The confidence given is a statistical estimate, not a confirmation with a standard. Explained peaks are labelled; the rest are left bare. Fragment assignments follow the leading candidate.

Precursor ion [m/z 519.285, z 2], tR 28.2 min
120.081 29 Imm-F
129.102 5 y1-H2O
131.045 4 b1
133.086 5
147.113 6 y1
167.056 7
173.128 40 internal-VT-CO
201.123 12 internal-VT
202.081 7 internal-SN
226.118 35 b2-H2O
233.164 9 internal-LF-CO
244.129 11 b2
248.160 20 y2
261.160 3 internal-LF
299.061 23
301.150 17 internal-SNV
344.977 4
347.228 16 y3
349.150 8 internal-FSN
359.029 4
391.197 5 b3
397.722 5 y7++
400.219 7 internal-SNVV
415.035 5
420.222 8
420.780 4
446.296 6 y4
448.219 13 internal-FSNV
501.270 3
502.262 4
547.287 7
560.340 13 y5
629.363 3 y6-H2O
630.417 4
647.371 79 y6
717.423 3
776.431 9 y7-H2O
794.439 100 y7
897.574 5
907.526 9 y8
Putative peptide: [Carbamyl]-SLFSNVVTK, 99%
Mods: carbamylation on the N-terminus; Calculated monoisotopic mass: 1036.5553 Da; Backbone bonds with an ion: 8 of 8; Protein match: Bifunctional purine biosynthesis protein ATIC (ATIC, P31939)

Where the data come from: The sample comes from Homo sapiens. Experimental condition: run type: fraction series; strain: HEK293; material: cells; fraction: 08. The protein sample was treated with trypsin for digestion. Fragment ions were generated by HCD.